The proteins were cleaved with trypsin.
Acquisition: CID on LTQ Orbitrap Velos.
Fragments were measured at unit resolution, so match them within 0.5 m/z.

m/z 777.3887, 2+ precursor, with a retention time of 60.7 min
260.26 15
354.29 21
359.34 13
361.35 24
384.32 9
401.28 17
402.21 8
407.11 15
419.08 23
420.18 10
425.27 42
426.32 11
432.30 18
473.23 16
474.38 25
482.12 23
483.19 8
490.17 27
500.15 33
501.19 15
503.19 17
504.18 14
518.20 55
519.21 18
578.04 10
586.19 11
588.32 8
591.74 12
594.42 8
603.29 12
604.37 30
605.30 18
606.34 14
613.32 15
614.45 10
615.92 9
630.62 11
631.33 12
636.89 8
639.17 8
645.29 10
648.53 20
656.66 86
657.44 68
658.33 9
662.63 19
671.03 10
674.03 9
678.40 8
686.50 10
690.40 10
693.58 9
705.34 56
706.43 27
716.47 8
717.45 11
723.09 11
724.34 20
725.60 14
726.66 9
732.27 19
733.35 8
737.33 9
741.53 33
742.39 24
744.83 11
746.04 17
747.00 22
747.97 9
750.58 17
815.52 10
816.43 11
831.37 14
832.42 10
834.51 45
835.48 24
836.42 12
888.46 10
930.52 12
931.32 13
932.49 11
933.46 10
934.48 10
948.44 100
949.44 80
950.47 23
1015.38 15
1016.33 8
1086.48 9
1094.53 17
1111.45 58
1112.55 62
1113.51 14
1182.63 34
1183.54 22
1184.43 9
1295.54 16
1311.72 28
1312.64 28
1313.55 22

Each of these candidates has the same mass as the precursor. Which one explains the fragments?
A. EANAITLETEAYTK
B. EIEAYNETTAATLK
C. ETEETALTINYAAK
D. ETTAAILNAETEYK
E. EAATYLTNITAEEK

B, namely EIEAYNETTAATLK. How many b and y ions match? 1 for A, 16 for B, 2 for C, 2 for D and 4 for E.

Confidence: 99%
Annotated peaks: 260.26 (y2) | 361.35 (y3) | 432.30 (y4) | 604.37 (y6) | 705.34 (y7) | 834.51 (y8) | 948.44 (y9) | 1111.45 (y10) | 1182.63 (y11) | 1311.72 (y12) | 656.66 (y12++) | 606.34 (b5) | 930.52 (y9-H2O) | 354.29 (b3-H2O) | 425.27 (b4-H2O) | 588.32 (b5-H2O) | 831.37 (b7-H2O) | 1094.53 (y10-NH3 or a10) | 426.32 (b4-H2O M+1) | 706.43 (y7 M+1) | 832.42 (b7-H2O M+1) | 835.48 (y8 M+1) | 1183.54 (y11 M+1) | 1312.64 (y12 M+1)